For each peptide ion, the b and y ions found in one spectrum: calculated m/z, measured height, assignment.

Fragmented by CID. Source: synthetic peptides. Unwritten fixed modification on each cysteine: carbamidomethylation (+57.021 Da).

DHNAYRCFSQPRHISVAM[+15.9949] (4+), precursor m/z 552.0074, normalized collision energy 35
166.053 / 6% y1
184.072 / 1% b3^2
237.090 / 10% y2
253.093 / 5% b2
253.117 / 5% b6^3
277.150 / 1% y7^3
301.122 / 1% b5^2
306.461 / 1% b7^3
309.501 / 1% y8^3
336.159 / 2% y3
337.171 / 1% y6^2
352.187 / 1% y9^3
355.484 / 1% b8^3
367.136 / 1% b3
379.172 / 1% b6^2
381.198 / 1% y10^3
384.494 / 1% b9^3
415.221 / 1% y7^2
423.191 / 3% y4
427.181 / 1% b10^3
430.220 / 1% y11^3
438.173 / 2% b4
459.188 / 2% b7^2
459.532 / 2% b11^3
463.747 / 3% y8^2
483.564 / 1% y12^3
511.565 / 7% b12^3
527.777 / 3% y9^2
532.722 / 3% b8^2
536.275 / 44% y5
557.252 / 2% b13^3
571.293 / 1% y10^2
576.238 / 1% b9^2
601.237 / 1% b5
613.631 / 5% y15^3
640.267 / 3% b10^2
651.645 / 100% y16^3
673.334 / 3% y6
688.794 / 2% b11^2
697.332 / 2% y17^3
757.338 / 1% b6
829.435 / 1% y7
835.374 / 12% b13^2
884.424 / 1% y14^2
891.916 / 2% b14^2
917.368 / 1% b7
926.488 / 10% y8
935.432 / 9% b15^2
984.966 / 4% b16^2
1020.484 / 1% b17^2
1045.494 / 1% y17^2
1054.546 / 1% y9
1064.437 / 1% b8
1151.469 / 1% b9
1279.527 / 1% b10
1448.677 / 1% y12

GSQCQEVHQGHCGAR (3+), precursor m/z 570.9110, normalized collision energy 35
175.119 / 1% y1
246.156 / 1% y2
273.119 / 1% b3
300.637 / 2% y5^2
303.178 / 2% y3
329.148 / 1% y6^2
433.150 / 9% b4
461.707 / 22% y8^2
463.208 / 11% y4
511.241 / 29% y9^2
527.722 / 5% b9^2
556.233 / 24% b10^2
561.209 / 36% b5
600.267 / 2% y5
624.762 / 5% b11^2
639.791 / 28% y11^2
657.289 / 11% y6
690.251 / 3% b6
704.778 / 5% b12^2
719.807 / 100% y12^2
783.836 / 4% y13^2
789.320 / 4% b7
922.406 / 2% y8
926.378 / 4% b8
1021.474 / 1% y9
1054.437 / 1% b9
1111.458 / 1% b10
1278.576 / 1% y11

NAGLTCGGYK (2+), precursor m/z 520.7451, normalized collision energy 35
147.113 / 1% y1
186.087 / 27% b2
243.109 / 28% b3
310.176 / 5% y2
343.152 / 3% y6^2
356.193 / 33% b4
367.198 / 9% y3
399.694 / 4% y7^2
424.219 / 11% y4
428.205 / 13% y8^2
457.241 / 27% b5
463.724 / 24% y9^2
584.250 / 25% y5
617.271 / 5% b6
674.293 / 3% b7
685.297 / 100% y6
731.314 / 2% b8
798.381 / 17% y7
855.403 / 100% y8
894.377 / 9% b9
926.440 / 2% y9

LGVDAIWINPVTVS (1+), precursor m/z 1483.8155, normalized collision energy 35
456.245 / 2% b5
502.287 / 2% y5
569.329 / 5% b6
616.330 / 4% y6
729.414 / 1% y7
755.409 / 15% b7
868.493 / 30% b8
915.493 / 12% y8
982.536 / 34% b9
1028.578 / 1% y9
1079.588 / 14% b10
1099.615 / 1% y10
1178.657 / 24% b11
1214.642 / 1% y11
1279.704 / 19% b12
1313.710 / 1% y12
1370.731 / 1% y13
1378.773 / 100% b13

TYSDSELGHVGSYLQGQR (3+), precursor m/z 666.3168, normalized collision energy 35
265.118 / 7% b2
303.178 / 1% y2
352.150 / 1% b3
360.199 / 2% y3
382.706 / 1% y6^2
426.222 / 1% y7^2
454.733 / 1% y8^2
467.177 / 1% b4
488.258 / 5% y4
495.712 / 1% b9^2
504.267 / 1% y9^2
545.246 / 1% b10^2
554.209 / 1% b5
572.797 / 6% y10^2
573.757 / 2% b11^2
601.307 / 7% y11^2
601.342 / 7% y5
617.273 / 1% b12^2
657.849 / 12% y12^2
683.252 / 1% b6
698.804 / 2% b13^2
722.371 / 2% y13^2
755.346 / 3% b14^2
764.405 / 1% y6
765.887 / 9% y14^2
796.336 / 1% b7
819.376 / 4% b15^2
823.400 / 7% y15^2
847.886 / 1% b16^2
851.437 / 1% y7
853.357 / 1% b8
866.916 / 100% y16^2
908.458 / 3% y8
911.916 / 1% b17^2
948.448 / 3% y17^2
990.416 / 1% b9
1007.527 / 1% y9
1089.485 / 1% b10
1144.586 / 1% y10
1146.506 / 1% b11
1201.607 / 1% y11
1233.538 / 1% b12
1314.691 / 1% y12
1396.602 / 1% b13

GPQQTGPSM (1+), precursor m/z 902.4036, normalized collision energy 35
283.140 / 11% b3
334.143 / 23% y3
391.165 / 9% y4
411.199 / 69% b4
492.212 / 36% y5
512.246 / 100% b5
569.268 / 81% b6
620.271 / 58% y6
666.321 / 5% b7
748.329 / 22% y7
753.353 / 45% b8
845.382 / 8% y8

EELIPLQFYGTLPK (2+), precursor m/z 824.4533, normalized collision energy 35
244.166 / 1% y2
259.092 / 2% b2
357.250 / 1% y3
372.177 / 11% b3
413.229 / 1% y7^2
458.297 / 1% y4
477.258 / 1% y8^2
485.261 / 12% b4
515.319 / 3% y5
582.313 / 14% b5
582.327 / 14% y10^2
638.869 / 4% y11^2
678.382 / 2% y6
695.397 / 4% b6
695.411 / 4% y12^2
759.932 / 1% y13^2
823.456 / 1% b7
953.509 / 3% y8
970.524 / 2% b8
1066.593 / 2% y9
1133.588 / 3% b9
1163.646 / 100% y10
1190.609 / 1% b10
1276.730 / 5% y11
1291.657 / 1% b11
1389.814 / 1% y12
1404.741 / 3% b12
1501.794 / 1% b13

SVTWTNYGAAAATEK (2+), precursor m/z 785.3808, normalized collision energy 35
276.155 / 3% y2
288.155 / 11% b3
331.179 / 1% y7^2
377.203 / 19% y3
441.222 / 1% y9^2
448.240 / 23% y4
474.235 / 3% b4
498.243 / 1% y10^2
519.277 / 25% y5
548.767 / 1% y11^2
575.282 / 6% b5
590.314 / 27% y6
641.807 / 25% y12^2
661.352 / 16% y7
689.325 / 6% b6
692.331 / 100% y13^2
718.373 / 82% y8
852.389 / 14% b7
881.436 / 38% y9
909.410 / 3% b8
980.447 / 5% b9
995.479 / 54% y10
1051.484 / 8% b10
1096.527 / 82% y11
1122.521 / 10% b11
1193.559 / 9% b12
1282.606 / 19% y12
1294.606 / 2% b13
1383.654 / 9% y13
1423.649 / 3% b14

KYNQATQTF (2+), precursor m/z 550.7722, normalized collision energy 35
166.086 / 13% y1
267.134 / 38% y2
292.166 / 4% b2
303.156 / 1% b5^2
353.680 / 1% b6^2
395.193 / 19% y3
406.208 / 7% b3
417.709 / 2% b7^2
468.233 / 100% b8^2
496.240 / 22% y4
534.267 / 16% b4
567.277 / 10% y5
605.304 / 34% b5
695.336 / 7% y6
706.352 / 34% b6
809.379 / 5% y7
834.410 / 56% b7
935.458 / 41% b8
972.442 / 1% y8

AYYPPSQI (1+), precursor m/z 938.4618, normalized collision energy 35
347.193 / 1% y3
398.171 / 1% b3
444.245 / 3% y4
495.224 / 1% b4
541.298 / 100% y5
592.277 / 1% b5
679.309 / 2% b6
704.361 / 30% y6
807.367 / 24% b7
867.425 / 1% y7